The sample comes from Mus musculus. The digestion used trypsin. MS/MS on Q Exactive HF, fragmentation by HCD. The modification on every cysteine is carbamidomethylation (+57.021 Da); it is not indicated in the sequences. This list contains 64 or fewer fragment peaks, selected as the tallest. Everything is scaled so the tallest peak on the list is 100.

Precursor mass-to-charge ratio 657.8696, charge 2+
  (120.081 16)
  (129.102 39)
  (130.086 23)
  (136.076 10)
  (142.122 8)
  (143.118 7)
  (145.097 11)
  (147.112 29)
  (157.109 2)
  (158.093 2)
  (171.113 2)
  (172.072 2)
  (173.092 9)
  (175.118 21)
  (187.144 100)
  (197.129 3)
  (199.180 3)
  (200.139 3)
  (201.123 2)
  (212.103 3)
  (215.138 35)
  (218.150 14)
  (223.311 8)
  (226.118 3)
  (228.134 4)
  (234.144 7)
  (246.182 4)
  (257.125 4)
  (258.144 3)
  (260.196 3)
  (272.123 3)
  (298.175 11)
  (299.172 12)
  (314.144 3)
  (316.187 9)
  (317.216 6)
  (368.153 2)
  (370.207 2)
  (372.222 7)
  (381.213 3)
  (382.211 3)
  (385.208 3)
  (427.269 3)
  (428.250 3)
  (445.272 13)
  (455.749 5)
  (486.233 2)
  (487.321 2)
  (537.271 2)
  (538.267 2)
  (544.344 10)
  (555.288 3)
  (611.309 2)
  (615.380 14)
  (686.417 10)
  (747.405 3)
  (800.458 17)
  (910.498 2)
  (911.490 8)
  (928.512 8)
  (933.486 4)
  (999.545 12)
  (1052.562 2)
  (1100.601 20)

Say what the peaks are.
y1 +K = 147.112, y2 +V = 246.182, y3 +A = 317.216, y4 +Q = 445.272, y5 +V = 544.344, y6 +A = 615.380, y7 +A = 686.417, y8 +N = 800.458, y9 +Q = 928.512, y10 +A = 999.545, y11 +T = 1100.601, b2 +TI = 215.138, b3 +T = 316.187, y1-H2O = 129.102, y1-NH3 = 130.086, y4-NH3 = 428.250, y9-NH3 = 911.490, b2-H2O = 197.129, b3-H2O = 298.175, b6-H2O = 611.309, a2 = 187.144, internal AV-CO = 143.118, internal TA-CO = 145.097, internal AV = 171.113, internal TA = 173.092, internal VQ-CO = 200.139, internal VQ = 228.134, internal NAA = 257.125, internal AVQ = 299.172, internal AQN = 314.144, internal AAVQ = 370.207

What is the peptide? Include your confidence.
1) TITAQNAAVQAVK | near certain

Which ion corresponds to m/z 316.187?
The signal at m/z 316.187 corresponds to b3, namely the first 3 residues (TIT), charge 1+.

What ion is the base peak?
m/z 187.144, ion a2, the first 2 residues (TI), charge 1+, minus CO.

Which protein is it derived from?
MICOS complex subunit Mic60 (Immt, Q8CAQ8), residues 237 to 249.

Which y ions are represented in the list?
y1, y2, y3, y4, y5, y6, y7, y8, y9, y10 and y11.